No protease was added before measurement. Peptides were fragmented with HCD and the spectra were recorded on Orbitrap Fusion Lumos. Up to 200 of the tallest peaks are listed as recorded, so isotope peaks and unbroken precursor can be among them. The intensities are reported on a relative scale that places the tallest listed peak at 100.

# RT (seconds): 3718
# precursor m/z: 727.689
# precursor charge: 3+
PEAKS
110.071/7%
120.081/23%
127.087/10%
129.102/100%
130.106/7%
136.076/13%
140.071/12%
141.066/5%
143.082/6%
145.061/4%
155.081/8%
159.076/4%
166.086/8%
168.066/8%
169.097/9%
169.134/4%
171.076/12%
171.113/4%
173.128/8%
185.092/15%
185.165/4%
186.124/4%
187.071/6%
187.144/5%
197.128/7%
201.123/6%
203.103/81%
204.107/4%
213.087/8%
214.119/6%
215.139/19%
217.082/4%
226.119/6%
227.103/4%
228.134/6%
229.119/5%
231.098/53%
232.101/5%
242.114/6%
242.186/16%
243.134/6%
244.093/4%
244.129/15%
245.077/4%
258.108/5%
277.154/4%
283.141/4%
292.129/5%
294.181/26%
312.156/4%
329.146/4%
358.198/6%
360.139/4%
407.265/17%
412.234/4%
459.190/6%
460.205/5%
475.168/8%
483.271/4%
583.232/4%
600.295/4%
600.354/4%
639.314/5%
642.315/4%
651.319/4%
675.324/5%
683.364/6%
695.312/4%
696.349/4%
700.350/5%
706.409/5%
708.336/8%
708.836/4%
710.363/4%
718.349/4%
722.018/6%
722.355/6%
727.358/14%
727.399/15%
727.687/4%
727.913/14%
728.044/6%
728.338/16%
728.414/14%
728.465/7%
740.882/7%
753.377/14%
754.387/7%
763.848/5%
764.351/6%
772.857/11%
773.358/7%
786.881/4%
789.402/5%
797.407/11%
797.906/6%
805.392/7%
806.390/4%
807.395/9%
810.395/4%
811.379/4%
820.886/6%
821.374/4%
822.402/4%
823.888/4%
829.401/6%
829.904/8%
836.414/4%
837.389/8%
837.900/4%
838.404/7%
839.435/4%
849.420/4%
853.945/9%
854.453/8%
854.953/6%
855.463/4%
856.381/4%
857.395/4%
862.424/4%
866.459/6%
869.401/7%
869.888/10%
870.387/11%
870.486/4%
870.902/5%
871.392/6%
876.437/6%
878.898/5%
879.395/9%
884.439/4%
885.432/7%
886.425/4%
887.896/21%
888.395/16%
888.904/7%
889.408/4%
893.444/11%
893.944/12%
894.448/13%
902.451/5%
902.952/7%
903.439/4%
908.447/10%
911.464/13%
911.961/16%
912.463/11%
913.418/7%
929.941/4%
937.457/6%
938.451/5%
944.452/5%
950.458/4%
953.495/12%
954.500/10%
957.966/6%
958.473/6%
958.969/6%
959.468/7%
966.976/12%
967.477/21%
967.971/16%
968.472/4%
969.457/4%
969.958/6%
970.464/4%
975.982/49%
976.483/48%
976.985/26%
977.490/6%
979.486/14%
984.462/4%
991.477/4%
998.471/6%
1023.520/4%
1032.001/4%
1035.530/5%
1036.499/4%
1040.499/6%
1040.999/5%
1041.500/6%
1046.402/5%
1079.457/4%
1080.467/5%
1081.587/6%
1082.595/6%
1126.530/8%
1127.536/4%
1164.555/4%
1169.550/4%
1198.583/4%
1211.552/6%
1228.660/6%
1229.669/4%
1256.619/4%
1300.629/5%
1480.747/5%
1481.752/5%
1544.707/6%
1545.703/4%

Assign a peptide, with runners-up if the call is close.
TEEDLNNHFKSLGSSDLKF
ID confidence: very strong, 99%
Alternative assignments: none

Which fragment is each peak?
166.09 [y(1)] | 294.18 [y(2)] | 407.27 [y(3)] | 696.35 [y(6)] | 753.38 [y(7)] | 866.46 [y(8)] | 953.50 [y(9)] | 1081.59 [y(10)] | 1228.66 [y(11)] | 683.36 [y(12)^2] | 797.41 [y(14)^2] | 853.95 [y(15)^2] | 911.46 [y(16)^2] | 975.98 [y(17)^2] | 1040.50 [y(18)^2] | 231.10 [b(2)] | 360.14 [b(3)] | 475.17 [b(4)] | 887.90 [b(16)^2] | 944.45 [b(17)^2] | 277.15 [y(2)-NH3] | 902.45 [y(16)-H2O^2] | 902.95 [y(16)-NH3^2] | 966.98 [y(17)-H2O^2] | 967.48 [y(17)-NH3^2] | 1032.00 [y(18)-NH3^2] | 213.09 [b(2)-H2O] | 821.37 [b(15)-H2O^2] | 878.90 [b(16)-H2O^2] | 879.40 [b(16)-NH3^2] | 203.10 [a(2)] | 722.02 [precursor-NH3^3] | 727.69 [precursor^3] | 145.06 [GS internal] | 171.11 [LG internal] | 173.13 [SL-CO internal] | 201.12 [SL internal] | 217.08 [ED-CO internal] | 228.13 [LN internal] | 229.12 [DL internal] | 242.19 [LK internal] | 245.08 [ED internal] | 110.07 [immonium H] | 120.08 [immonium F] | 204.11 [a(2)+i] | 232.10 [b(2)+i] | 722.36 [precursor-NH3^3+i] | 754.39 [y(7)+i] | 797.91 [y(14)^2+i] | 854.45 [y(15)^2+i] | 854.95 [y(15)^2+2i] | 888.40 [b(16)^2+i] | 888.90 [b(16)^2+2i] | 889.41 [b(16)^2+3i] | 911.96 [y(16)^2+i] | 912.46 [y(16)^2+2i] | 954.50 [y(9)+i] | 967.97 [y(17)-NH3^2+i] | 968.47 [y(17)-NH3^2+2i] | 976.48 [y(17)^2+i] | 976.99 [y(17)^2+2i] | 977.49 [y(17)^2+3i] | 1041.00 [y(18)^2+i] | 1041.50 [y(18)^2+2i] | 1082.60 [y(10)+i] | 1229.67 [y(11)+i]

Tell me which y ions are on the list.
y1, y2, y3, y6, y7, y8, y9, y10, y11, y12, y14, y15, y16, y17 and y18.

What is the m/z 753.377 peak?
m/z 753.377 is identified as y(7), representing the last 7 residues (GSSDLKF), charge 1+.

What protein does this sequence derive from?
3-hydroxyisobutyryl-CoA hydrolase, mitochondrial (HIBCH, Q6NVY1), residues 368 to 386.

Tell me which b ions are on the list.
b2, b3, b4, b16 and b17.